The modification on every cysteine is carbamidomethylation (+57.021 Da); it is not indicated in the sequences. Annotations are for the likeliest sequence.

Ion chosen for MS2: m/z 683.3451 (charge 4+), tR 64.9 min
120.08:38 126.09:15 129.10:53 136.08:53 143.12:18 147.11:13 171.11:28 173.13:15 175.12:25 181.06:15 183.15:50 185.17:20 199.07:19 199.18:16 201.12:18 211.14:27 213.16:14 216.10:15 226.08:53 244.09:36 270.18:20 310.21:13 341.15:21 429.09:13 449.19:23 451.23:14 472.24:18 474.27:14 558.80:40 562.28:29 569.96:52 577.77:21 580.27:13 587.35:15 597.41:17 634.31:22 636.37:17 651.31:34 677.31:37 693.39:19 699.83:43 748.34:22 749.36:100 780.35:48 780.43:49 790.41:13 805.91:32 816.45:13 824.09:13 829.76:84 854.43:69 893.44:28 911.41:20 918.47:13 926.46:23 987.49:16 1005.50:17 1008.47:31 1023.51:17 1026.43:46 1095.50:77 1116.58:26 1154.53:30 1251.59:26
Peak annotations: 175.12 = y1 +R, 449.19 = y3 +NC, 562.28 = y4 +L, 677.31 = y5 +D, 748.34 = y6 +A, 911.41 = y7 +Y, 1026.43 = y8 +D, 1154.53 = y9 +K, 577.77 = y9^2, 634.31 = y10^2 +I, 699.83 = y11^2 +M, 749.36 = y12^2 +V, 805.91 = y13^2 +I, 854.43 = y14^2 +P, 569.96 = y14^3, 926.46 = y16^2 +GS, 829.76 = y22^3, 244.09 = b2 +EN, 341.15 = b3 +P, 1023.51 = b10, 226.08 = b2-H2O, 790.41 = b7-H2O, 918.47 = b9-H2O, 1005.50 = b10-H2O, 216.10 = a2, 183.15 = int(PI-CO), 185.17 = int(IV-CO), 211.14 = int(PI), 213.16 = int(IV), 310.21 = int(PIV), 636.37 = int(PPKELA), 136.08 = imm Y
Peptide call: ENPPKELAGSPIVMIKDYADLNCR
Posterior probability: 99%
Competing matches: nothing close
Elemental formula: C118H192N32O38S2
Theoretical neutral mass: 2729.3517 Da
Precursor error: -0.1 ppm
Share of listed intensity explained: 57%
Backbone bonds with an ion: 16 of 23
Observed mass: 2729.351 Da

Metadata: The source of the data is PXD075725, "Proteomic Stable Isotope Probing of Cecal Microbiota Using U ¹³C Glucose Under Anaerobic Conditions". Conditions of this sample: organism: mouse cecal microbiota; treatment: 100% U-13C glucose labelling; medium: deoxygenated M9 medium with 0.3 g/L sodium thioglycolate; setting: anaerobic incubation. The protease here was trypsin. Precursors were fragmented using HCD; instrument: Orbitrap Fusion Lumos.